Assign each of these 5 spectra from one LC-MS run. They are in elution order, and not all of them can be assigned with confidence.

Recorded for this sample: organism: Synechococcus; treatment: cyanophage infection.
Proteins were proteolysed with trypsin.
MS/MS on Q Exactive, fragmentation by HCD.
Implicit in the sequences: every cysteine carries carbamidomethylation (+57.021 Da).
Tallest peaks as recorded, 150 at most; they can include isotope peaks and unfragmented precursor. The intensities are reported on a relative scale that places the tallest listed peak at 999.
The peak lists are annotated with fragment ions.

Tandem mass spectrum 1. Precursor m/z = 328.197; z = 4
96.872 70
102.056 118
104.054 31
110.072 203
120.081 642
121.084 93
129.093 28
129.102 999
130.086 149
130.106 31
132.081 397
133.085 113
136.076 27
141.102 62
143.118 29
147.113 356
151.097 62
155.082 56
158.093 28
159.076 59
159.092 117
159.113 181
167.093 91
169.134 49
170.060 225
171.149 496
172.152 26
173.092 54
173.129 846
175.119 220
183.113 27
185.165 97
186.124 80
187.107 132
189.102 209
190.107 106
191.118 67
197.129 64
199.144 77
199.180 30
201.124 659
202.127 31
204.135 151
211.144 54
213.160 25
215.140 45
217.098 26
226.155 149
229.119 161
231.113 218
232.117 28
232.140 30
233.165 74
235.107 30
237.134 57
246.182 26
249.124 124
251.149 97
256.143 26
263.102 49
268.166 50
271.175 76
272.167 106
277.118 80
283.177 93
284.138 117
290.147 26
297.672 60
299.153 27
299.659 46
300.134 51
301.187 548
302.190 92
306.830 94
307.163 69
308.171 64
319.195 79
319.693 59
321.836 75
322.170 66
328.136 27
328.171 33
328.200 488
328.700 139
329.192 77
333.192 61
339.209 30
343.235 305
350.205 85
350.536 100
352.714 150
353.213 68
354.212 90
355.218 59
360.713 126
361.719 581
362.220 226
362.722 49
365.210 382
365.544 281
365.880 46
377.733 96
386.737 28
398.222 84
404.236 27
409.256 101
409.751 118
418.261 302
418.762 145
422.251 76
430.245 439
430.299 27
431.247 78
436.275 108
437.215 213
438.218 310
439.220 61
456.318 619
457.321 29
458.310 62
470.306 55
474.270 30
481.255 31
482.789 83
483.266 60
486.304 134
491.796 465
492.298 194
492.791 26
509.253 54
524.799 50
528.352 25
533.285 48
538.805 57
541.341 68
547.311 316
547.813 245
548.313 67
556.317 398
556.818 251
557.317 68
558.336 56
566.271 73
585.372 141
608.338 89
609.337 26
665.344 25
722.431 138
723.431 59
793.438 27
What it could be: no peptide assigned

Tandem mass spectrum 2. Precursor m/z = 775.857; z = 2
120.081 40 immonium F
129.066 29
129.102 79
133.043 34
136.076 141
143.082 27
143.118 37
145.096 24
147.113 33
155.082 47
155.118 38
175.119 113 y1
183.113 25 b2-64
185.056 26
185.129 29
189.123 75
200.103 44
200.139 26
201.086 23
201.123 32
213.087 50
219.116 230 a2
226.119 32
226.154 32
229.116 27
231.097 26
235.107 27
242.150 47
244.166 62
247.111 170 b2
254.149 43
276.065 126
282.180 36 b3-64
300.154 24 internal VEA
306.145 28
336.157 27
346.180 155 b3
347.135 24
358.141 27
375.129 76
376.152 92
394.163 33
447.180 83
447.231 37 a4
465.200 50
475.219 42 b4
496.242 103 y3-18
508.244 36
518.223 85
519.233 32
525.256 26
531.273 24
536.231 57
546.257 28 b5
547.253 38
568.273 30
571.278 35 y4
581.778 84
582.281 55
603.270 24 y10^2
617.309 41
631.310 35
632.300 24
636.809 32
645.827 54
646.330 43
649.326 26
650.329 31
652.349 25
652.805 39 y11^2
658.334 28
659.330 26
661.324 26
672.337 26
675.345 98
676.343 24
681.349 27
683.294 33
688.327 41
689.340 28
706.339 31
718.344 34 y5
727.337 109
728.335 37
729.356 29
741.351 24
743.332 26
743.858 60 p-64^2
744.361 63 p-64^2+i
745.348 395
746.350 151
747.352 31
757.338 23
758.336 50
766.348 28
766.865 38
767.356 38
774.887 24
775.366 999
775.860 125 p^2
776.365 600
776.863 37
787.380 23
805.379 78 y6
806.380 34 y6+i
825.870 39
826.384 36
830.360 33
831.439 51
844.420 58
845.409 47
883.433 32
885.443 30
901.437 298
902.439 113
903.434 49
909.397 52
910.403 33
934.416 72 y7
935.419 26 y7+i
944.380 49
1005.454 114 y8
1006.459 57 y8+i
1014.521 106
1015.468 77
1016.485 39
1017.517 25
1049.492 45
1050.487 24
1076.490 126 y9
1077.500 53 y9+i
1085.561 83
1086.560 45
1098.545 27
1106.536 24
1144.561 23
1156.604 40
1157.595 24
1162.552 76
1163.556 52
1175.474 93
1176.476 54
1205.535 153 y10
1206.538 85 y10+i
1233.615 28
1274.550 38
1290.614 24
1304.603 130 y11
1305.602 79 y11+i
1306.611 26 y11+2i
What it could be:
#1 M(ox)VVEAAESFGW(ox)HR | 0.65
#2 M(ox)VVEAAESFGWH(ox)R | 0.10
#3 something else | 0.25
The doubt is over which residue is modified.

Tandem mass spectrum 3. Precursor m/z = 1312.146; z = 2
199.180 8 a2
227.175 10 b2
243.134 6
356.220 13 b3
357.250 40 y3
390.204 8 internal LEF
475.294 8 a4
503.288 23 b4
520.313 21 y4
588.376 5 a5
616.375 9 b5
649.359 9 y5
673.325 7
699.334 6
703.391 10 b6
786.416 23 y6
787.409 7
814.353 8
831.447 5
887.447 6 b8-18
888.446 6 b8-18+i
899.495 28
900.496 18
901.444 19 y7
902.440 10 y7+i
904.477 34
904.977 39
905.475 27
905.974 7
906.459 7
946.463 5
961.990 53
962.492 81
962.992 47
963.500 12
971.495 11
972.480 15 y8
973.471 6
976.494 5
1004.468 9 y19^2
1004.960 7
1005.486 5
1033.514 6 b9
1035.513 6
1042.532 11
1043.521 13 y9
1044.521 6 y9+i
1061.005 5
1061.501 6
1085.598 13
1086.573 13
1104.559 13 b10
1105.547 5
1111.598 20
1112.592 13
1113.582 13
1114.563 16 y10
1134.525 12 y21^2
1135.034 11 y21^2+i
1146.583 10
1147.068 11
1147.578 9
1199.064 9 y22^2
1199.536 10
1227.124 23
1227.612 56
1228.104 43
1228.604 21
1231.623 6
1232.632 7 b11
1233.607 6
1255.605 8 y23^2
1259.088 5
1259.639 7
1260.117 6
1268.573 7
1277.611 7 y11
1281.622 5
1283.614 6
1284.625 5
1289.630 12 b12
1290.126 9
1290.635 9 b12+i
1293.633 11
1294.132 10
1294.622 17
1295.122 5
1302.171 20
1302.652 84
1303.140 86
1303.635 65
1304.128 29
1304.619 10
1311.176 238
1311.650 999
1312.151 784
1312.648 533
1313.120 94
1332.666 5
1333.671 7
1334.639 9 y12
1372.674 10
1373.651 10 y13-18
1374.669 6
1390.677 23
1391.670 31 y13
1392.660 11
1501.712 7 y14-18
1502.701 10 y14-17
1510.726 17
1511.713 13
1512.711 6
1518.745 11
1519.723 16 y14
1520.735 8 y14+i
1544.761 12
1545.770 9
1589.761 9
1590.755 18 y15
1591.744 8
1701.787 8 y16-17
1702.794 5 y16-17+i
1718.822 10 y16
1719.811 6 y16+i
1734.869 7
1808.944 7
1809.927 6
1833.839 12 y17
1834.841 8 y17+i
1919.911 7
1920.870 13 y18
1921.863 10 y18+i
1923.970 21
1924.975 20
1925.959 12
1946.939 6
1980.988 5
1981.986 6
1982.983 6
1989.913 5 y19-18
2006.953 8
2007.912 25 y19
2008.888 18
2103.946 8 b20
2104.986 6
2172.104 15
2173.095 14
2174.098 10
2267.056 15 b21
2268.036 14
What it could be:
#1 LLEFLSSDQAQGGYAAAN(deam)HEYPLK | 0.99

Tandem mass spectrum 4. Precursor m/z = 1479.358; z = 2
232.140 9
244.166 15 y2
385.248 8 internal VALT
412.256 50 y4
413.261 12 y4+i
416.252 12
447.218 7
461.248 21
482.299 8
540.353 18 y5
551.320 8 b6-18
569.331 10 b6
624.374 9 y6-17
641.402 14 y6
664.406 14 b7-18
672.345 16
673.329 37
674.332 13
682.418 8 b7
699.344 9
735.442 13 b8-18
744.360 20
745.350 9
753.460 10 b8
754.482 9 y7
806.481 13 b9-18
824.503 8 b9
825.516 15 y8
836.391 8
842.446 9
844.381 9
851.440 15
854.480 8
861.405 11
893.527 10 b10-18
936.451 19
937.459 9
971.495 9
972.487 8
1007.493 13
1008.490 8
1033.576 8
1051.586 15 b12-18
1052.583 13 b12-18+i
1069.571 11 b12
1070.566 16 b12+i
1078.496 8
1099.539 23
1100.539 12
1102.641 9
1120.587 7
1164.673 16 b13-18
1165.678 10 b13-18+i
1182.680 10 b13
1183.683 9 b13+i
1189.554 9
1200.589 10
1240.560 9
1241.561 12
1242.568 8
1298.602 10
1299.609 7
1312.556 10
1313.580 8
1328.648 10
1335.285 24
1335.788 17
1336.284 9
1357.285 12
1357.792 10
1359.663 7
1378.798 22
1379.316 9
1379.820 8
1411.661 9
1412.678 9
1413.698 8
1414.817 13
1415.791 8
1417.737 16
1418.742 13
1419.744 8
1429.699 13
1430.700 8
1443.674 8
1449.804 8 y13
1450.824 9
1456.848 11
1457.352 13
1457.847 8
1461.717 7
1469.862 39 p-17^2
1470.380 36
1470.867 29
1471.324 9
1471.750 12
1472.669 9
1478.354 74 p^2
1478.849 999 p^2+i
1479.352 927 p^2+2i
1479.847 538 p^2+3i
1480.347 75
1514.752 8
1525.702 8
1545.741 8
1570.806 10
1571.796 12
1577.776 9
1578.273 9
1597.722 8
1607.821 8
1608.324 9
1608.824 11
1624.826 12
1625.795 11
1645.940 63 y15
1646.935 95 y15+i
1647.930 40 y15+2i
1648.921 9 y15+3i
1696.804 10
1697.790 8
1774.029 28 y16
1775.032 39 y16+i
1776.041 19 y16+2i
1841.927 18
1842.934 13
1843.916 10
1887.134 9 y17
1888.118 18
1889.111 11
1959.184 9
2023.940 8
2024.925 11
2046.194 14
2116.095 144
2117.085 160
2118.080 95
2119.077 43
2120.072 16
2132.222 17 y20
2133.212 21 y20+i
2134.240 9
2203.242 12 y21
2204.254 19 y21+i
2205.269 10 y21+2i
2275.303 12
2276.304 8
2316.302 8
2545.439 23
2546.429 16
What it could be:
#1 TVSPLALAASSAIKPVTFNYVALTKPAPK picked at isotope +2 | 0.85
#2 TVSPLALAASSAIKPVTFN(deam)YVALTKPAPK picked at isotope +1 | 0.15
Either deamidation, or the instrument picked a heavier isotope.

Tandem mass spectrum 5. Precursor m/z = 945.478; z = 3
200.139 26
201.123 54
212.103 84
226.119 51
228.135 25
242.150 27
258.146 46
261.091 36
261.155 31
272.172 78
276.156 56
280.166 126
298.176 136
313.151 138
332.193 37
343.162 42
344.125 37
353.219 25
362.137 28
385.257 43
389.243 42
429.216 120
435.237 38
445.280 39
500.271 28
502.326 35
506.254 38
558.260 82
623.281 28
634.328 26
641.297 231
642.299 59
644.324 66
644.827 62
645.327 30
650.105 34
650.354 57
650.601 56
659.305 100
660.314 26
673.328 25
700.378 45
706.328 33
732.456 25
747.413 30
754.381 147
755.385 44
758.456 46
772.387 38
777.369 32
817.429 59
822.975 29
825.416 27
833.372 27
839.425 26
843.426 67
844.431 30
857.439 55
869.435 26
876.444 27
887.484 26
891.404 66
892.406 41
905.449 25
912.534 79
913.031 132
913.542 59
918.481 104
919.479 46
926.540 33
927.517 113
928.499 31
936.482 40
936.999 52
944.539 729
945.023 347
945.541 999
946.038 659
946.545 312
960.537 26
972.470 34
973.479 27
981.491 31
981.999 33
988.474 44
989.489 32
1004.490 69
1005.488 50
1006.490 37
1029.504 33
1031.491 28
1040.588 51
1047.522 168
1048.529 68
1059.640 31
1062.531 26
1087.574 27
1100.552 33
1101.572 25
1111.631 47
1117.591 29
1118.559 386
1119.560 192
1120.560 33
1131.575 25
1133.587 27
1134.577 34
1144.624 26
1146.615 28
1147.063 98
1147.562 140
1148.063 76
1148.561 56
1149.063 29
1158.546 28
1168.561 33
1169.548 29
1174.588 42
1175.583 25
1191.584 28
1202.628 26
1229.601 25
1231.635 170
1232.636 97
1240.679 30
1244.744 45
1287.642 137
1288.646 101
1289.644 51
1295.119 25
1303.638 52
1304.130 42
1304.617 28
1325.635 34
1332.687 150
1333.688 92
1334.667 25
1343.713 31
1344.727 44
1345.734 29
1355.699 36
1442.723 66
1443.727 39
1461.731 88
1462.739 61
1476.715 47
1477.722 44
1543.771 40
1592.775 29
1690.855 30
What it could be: unidentified